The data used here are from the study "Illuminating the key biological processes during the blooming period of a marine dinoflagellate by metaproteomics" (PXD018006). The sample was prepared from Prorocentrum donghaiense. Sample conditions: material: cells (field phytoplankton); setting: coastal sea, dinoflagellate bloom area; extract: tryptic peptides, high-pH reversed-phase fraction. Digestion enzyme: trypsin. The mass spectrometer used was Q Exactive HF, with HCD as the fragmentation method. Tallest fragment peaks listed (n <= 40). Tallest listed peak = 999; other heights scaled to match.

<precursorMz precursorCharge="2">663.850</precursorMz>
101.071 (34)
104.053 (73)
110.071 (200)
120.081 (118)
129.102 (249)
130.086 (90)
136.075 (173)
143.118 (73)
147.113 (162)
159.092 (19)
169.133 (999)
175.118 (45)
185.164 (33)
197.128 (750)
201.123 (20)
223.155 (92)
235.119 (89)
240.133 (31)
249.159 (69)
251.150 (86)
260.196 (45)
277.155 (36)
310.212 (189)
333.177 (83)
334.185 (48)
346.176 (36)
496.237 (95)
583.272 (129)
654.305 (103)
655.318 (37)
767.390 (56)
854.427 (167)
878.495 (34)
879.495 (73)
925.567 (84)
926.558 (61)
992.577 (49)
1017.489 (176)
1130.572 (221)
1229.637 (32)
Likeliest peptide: PVLYSLASYGEK [0.99]
PTMs: none
Calculated mass: 1325.6867 Da
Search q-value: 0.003
Precursor neutral mass: 1325.685 Da
Stretches of unproven order: G10-E11
Fragment matches: 129.102 (y(1)-18) | 130.086 (y(1)-17) | 136.075 (imm. Y) | 147.113 (y(1)) | 169.133 (a(2)) | 197.128 (b(2)) | 201.123 (SL internal) | 249.159 (LY-28 internal) | 277.155 (LY internal) | 310.212 (b(3)) | 333.177 (y(3)) | 496.237 (y(4)) | 583.272 (y(5)) | 654.305 (y(6)) | 767.390 (y(7)) | 854.427 (y(8)) | 1017.489 (y(9)) | 1130.572 (y(10)) | 1229.637 (y(11))